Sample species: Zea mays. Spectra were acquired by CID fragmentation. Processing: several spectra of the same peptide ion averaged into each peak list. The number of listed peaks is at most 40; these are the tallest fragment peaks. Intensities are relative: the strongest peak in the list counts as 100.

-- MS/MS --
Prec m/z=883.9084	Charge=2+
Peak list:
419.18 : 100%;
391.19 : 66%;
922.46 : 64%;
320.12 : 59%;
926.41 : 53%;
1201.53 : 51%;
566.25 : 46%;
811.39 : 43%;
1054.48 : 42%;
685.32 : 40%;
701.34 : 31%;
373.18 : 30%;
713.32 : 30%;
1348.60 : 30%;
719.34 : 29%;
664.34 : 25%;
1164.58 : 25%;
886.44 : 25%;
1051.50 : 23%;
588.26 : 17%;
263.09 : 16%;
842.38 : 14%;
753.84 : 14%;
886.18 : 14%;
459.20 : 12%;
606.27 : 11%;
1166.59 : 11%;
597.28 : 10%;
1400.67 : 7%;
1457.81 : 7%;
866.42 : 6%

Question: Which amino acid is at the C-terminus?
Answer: K, that is, lysine.

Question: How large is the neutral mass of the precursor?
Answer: It comes to 1765.802 Da, via (m/z − 1.00728) × 2.

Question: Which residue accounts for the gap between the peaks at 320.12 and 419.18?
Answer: That is a gap of 99.06, so it matches valine (V) (residue mass 99.07).

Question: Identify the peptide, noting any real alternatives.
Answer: {"FDGVFFQDFGESMIK": 0.99}

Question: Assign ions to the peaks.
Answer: 419.18 = b(4), 391.19 = a(4), 320.12 = b(3), 926.41 = y(8), 1201.53 = y(10), 566.25 = b(5), 811.39 = y(7), 1054.48 = y(9), 685.32 = a(6), 713.32 = b(6), 1348.60 = y(11), 263.09 = b(2)

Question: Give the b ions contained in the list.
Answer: b2, b3, b4, b5 and b6.

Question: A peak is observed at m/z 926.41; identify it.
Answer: At m/z 926.41 the ion is y(8), which denotes the last 8 residues (DFGESMIK), charge 1+.